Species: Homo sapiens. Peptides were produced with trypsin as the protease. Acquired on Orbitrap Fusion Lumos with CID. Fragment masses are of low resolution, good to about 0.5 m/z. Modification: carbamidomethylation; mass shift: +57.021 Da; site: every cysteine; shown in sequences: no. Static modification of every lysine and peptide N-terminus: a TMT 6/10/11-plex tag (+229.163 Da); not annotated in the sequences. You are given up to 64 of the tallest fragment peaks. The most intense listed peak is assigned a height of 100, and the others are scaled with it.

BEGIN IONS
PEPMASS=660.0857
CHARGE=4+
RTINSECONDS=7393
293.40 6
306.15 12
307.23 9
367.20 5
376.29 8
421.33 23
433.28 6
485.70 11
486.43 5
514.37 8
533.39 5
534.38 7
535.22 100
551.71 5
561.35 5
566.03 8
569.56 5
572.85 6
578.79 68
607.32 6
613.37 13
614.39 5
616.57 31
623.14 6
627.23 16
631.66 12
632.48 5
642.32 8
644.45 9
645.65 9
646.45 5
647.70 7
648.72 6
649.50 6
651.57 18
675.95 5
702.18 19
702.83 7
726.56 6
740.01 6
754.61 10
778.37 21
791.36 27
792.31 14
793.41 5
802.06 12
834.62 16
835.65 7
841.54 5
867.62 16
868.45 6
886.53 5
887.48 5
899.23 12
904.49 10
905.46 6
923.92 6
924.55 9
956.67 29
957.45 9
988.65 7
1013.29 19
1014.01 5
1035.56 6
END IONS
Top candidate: HFVLDECDKMLEQLDMR
Estimated probability: 99%
Calculated mass: 2636.3166 Da
Mass error: -1.1 ppm
Backbone bonds with an ion: 13 of 16
From protein: ATP-dependent RNA helicase DDX39A (DDX39A, O00148)
Location: 191-207
Precursor neutral mass: 2636.314 Da
Fragment annotation:
306.15	y2
534.38	y4
791.36	y6
904.49	y7
1035.56	y8
754.61	y10^2+
834.62	y11^2+
899.23	y12^2+
956.67	y13^2+
1013.29	y14^2+
367.20	b1
514.37	b2
613.37	b3
726.56	b4
841.54	b5
485.70	b6^2+
566.03	b7^2+
802.06	b9^2+
535.22	b9^3+
867.62	b10^2+
578.79	b10^3+
923.92	b11^2+
616.57	b11^3+
988.65	b12^2+
702.18	b13^3+
778.37	b15^3+
886.53	y7-H2O
887.48	y7-NH3
421.33	b5^2+ or y3
614.39	b3 M+1
792.31	y6 M+1
905.46	y7 M+1